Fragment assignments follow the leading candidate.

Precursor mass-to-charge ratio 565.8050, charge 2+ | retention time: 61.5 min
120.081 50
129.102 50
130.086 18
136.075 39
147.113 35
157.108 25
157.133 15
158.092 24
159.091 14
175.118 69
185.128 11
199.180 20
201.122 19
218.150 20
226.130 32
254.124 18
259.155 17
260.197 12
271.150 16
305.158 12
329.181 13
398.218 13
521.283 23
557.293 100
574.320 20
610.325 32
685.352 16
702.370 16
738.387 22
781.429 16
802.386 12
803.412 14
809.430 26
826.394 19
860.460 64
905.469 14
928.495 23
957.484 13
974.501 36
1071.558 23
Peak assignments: precursor-NH3^2+ 557.293 | y1 175.118 | y7 860.460 | imm(F) 120.081 | y8 974.501 | b5 610.325 | b7 809.430 | y1-H2O 157.108 | y1-NH3 158.092 | y4 521.283 | b6 738.387 | b2-NH3 254.124 | b2 271.150 | a7 781.429 | y8-NH3 957.484 | y2-NH3 305.158
Candidate peptides: {"RNPLEQAFR": "almost certain"}
Mods: none
Molecular formula: C49H79N17O14
Theoretical neutral mass: 1129.5992 Da
Source protein: Fatty acyl-CoA reductase 1 (FAR1, Q8WVX9)
Residues the ladder does not order: P3-E5

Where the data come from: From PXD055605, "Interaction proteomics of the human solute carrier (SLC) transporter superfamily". Species of origin: Homo sapiens. Experimental condition: strain: HEK 293 Jump In T-REx; material: cells; genotype: overexpression of strep-HA-tagged SLC15A3; treatment: doxycycline induction; dose: 1 µg/mL doxycycline; time: 24 h induction; medium: high-glucose DMEM with 10% FBS; extract: StrepTactin affinity purification. Digestion protease: trypsin. How were the spectra acquired? On Q Exactive, using HCD.